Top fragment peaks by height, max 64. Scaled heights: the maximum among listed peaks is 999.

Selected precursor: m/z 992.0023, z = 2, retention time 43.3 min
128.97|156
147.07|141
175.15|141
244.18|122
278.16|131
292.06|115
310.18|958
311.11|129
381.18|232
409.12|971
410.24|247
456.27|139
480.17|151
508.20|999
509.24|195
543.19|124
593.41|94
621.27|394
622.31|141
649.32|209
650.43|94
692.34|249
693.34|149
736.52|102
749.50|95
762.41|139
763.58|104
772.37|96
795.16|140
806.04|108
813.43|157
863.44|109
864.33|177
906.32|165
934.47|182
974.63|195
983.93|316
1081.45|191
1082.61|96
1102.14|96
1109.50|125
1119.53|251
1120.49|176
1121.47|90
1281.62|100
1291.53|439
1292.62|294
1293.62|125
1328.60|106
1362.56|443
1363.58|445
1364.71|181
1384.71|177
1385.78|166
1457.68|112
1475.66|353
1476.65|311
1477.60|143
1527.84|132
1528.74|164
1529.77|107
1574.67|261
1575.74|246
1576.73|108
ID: N[+0.9840]GHVVIAGDGQATLGNTVMK, 95%
Elemental formula: C83H139N25O29S
Monoisotopic mass: 1981.9891 Da
Mass error: +0.5 ppm
Share of listed intensity explained: 67%
Backbone bonds with an ion: 12 of 19
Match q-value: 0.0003
Observed mass: 1981.990 Da
Matched peaks: y1 = 147.07, y2 = 278.16, y6 = 649.32, y7 = 762.41, y8 = 863.44, y9 = 934.47, y11 = 1119.53, y13 = 1291.53, y14 = 1362.56, y15 = 1475.66, y16 = 1574.67, b3 = 310.18, b4 = 409.12, b5 = 508.20, b6 = 621.27, b7 = 692.34, b9 = 864.33, b12 = 1120.49, y1-H2O = 128.97, y15-H2O = 1457.68, b3-H2O = 292.06, a4 = 381.18, a5 = 480.17, p-NH3(2+) = 983.93, b4 iso1 = 410.24, b5 iso1 = 509.24, b6 iso1 = 622.31, y6 iso1 = 650.43, b12 iso1 = 1121.47, y13 iso1 = 1292.62, y15 iso1 = 1476.65, y16 iso1 = 1575.74

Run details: The enzyme used for digestion was trypsin. Instrument: Orbitrap Fusion (fragmentation by HCD). MS2 resolution: low (0.5 m/z tolerance).